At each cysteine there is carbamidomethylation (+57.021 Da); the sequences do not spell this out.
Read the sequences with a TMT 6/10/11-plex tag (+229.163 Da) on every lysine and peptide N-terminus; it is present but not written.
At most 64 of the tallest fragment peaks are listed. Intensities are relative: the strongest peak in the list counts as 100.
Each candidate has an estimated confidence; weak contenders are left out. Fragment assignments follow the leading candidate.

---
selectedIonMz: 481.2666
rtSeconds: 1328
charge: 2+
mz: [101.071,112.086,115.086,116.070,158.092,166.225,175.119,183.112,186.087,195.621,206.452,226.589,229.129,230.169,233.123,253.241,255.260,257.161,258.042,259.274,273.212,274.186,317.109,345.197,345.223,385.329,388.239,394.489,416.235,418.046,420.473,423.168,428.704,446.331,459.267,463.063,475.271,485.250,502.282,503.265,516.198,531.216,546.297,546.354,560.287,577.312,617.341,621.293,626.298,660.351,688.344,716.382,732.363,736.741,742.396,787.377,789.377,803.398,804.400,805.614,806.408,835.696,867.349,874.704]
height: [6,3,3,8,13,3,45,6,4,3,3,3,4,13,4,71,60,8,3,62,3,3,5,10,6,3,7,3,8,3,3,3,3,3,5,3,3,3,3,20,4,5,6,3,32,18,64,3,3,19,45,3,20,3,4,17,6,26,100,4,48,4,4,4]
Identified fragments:
- immonium Q, 101.071
- immonium R-NH3, 112.086
- y1-NH3, 158.092
- y1, 175.119
- cleaved tag, 230.169
- y2-NH3, 257.161
- y2, 274.186
- b1, 345.197
- a2, 388.239
- b2, 416.235
- y4, 459.267
- a3, 475.271
- b3-H2O, 485.250
- b3, 503.265
- y5, 546.297
- b4, 560.287
- y6, 617.341
- a5, 660.351
- b5, 688.344
Best hit: DASGQVR
How sure: firm
Close rivals: -
Modified residues: only the fixed ones; Elemental formula: C36[13C]4H69N12[15N]O14; Monoisotopic mass: 960.5191 Da; Mass error: -0.5 ppm; Intensity explained: 36%; Backbone bonds with an ion: 6 of 6; Precursor neutral mass: 960.519 Da

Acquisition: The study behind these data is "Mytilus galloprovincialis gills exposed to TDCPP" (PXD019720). Species: Mytilus galloprovincialis. Sample conditions: run type: fraction series; material: gills; mixed conditions: control, solvent control (acetone) and TDCPP 10 µg/L at 7 and 28 days; extract: high pH reversed-phase peptide fraction; fraction: fraction 1. The protease used was trypsin. Mass spectrometer: LTQ Orbitrap Elite.